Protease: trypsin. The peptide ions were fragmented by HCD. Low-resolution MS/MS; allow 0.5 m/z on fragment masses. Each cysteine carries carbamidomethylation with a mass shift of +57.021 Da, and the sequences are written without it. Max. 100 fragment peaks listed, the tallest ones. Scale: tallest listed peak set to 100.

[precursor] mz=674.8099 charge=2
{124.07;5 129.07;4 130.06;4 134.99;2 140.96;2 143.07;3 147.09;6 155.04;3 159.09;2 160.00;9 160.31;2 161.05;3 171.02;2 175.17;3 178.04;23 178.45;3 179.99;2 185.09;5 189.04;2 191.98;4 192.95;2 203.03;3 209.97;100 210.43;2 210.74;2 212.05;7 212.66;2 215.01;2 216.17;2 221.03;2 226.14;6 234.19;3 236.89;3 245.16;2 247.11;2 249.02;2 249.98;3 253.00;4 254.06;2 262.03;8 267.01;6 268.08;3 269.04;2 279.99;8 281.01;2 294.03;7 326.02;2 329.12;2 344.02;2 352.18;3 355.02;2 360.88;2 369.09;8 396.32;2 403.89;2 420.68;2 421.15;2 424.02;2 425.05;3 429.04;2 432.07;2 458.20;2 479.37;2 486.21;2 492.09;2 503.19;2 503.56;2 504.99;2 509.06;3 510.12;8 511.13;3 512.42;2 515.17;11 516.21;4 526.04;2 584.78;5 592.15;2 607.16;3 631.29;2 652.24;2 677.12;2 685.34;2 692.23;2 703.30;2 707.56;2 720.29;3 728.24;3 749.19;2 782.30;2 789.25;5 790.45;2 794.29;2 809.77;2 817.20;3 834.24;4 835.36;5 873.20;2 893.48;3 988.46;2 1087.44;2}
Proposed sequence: HEENPINPGVDQ
ID confidence: 90%
Modified residues: none
Chemical formula: C56H85N17O22
Calculated mass: 1347.6055 Da
Precursor error: -0.2 ppm
Explained intensity: 16%
Backbone bonds with an ion: 7 of 11
Cleavage: one end was not made by the enzyme
Order not shown by the fragments: H1-E2, E3-N4, P8-V10
Peak annotations:
| m/z | ion |
|---|---|
| 147.09 | y1 |
| 262.03 | y2 |
| 515.17 | y5 |
| 267.01 | b2 |
| 510.12 | b4 |
| 607.16 | b5 |
| 720.29 | b6 |
| 834.24 | b7 |
| 129.07 | y1-18 |
| 344.02 | y3-17 |
| 703.30 | b6-17 |
| 817.20 | b7-17 |
| 511.13 | b4 M+1 |
| 516.21 | y5 M+1 |